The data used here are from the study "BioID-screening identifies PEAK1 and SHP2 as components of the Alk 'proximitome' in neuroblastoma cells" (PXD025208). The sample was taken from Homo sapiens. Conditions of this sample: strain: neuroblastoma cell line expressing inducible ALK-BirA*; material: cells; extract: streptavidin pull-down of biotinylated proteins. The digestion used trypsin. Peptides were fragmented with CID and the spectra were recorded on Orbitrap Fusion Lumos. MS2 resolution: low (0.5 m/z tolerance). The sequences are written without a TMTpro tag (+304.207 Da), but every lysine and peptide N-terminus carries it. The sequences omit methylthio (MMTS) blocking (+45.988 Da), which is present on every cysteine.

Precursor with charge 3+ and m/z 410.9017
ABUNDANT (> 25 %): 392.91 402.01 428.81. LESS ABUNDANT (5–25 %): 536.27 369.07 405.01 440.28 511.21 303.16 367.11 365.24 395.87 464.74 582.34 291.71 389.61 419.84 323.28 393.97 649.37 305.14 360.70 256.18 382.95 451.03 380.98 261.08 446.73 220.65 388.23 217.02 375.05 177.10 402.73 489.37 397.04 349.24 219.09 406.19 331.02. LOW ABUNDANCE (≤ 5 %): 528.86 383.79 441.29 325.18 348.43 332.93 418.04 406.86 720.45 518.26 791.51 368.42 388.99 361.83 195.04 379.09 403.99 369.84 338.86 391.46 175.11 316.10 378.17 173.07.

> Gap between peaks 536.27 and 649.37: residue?
That is a gap of 113.10, so it matches leucine or isoleucine (L/I) (residue mass 113.08).

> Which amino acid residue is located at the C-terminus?
The residue is arginine (R).

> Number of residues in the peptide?
Number of residues: 10.

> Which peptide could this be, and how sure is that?
#1 GSSLAAHGAR - secure

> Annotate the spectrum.
y1 = 175.11, y5^2+ = 256.18, y6^2+ = 291.71, y3 = 303.16, b5^2+ = 360.70, p-H2O^3+ = 405.01, y4 = 440.28, y4 13C = 441.29, b7^2+ = 464.74, y5 = 511.21, b3-H2O = 518.26, b9^2+ = 528.86, b3 = 536.27, y6 = 582.34, b4 = 649.37, b5 = 720.45, b6 = 791.51

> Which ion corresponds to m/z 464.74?
The peak at m/z 464.74 is assigned to b7^2+, which represents the first 7 residues (GSSLAAH), charge 2+.

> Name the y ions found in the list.
y1, y3, y4, y5 and y6.